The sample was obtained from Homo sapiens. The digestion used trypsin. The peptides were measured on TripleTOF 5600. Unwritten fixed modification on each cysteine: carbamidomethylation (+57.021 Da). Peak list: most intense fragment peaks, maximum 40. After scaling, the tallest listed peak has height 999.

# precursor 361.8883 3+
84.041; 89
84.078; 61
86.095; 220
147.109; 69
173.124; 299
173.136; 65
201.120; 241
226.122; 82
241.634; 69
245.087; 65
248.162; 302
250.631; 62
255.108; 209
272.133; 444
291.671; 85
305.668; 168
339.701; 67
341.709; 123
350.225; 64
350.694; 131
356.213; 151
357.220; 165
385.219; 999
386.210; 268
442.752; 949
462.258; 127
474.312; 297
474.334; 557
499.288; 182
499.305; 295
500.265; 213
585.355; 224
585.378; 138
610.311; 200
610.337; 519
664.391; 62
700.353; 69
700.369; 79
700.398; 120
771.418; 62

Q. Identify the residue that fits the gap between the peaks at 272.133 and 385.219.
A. Observed difference: 113.086. Matching residue: leucine or isoleucine (L/I). Residue mass: 113.084.

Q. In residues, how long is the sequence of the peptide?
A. The peptide is 9 residues long.

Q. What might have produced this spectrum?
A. DRIPQILTK
Confidence in the match: very likely

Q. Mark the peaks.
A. y2 248.162, y4 474.334, y6^2 350.225, b2 272.133, b3 385.219, b5 610.337, b5^2 305.668, y5-17 585.355, y6-17^2 341.709, b2-17 255.108, a3 357.220, prec-17^3 356.213, int. PQ 226.122, imm L/I 86.095

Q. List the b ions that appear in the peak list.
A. b2, b3 and b5.

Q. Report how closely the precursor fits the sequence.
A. The calculated m/z equals 361.8889; accordingly, the error equals -1.6 ppm.

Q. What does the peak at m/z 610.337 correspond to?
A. m/z 610.337 is assigned as b5, that is, the first 5 residues (DRIPQ), charge 1+.